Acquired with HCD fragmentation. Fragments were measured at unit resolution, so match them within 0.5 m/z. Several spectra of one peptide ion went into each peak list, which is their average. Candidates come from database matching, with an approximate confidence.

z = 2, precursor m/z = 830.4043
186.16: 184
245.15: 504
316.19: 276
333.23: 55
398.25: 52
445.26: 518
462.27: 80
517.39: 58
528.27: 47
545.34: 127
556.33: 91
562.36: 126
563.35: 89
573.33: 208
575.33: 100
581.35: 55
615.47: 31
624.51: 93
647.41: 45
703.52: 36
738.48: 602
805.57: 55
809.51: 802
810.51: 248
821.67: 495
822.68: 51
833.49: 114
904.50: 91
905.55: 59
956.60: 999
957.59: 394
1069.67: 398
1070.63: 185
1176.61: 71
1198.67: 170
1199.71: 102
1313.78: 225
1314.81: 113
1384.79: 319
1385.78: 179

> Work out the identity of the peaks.
738.48 y7+, 809.51 y8+, 956.60 y9+, 1069.67 y10+, 1198.67 y11+, 1313.78 y12+, 1384.79 y13+, 462.27 b4+, 562.36 y5-H2O+, 445.26 b4-NH3+, 573.33 b5-H2O+, 833.49 b7-H2O+, 904.50 b8-H2O+, 1176.61 b11-H2O+, 821.67 parent-H2O++, 810.51 y8+ isotope, 957.59 y9+ isotope, 1070.63 y10+ isotope, 1199.71 y11+ isotope, 1314.81 y12+ isotope, 1385.78 y13+ isotope

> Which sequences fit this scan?
QFADELFASANAFTK (99%)

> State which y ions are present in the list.
y7, y8, y9, y10, y11, y12 and y13.

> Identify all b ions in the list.
b4.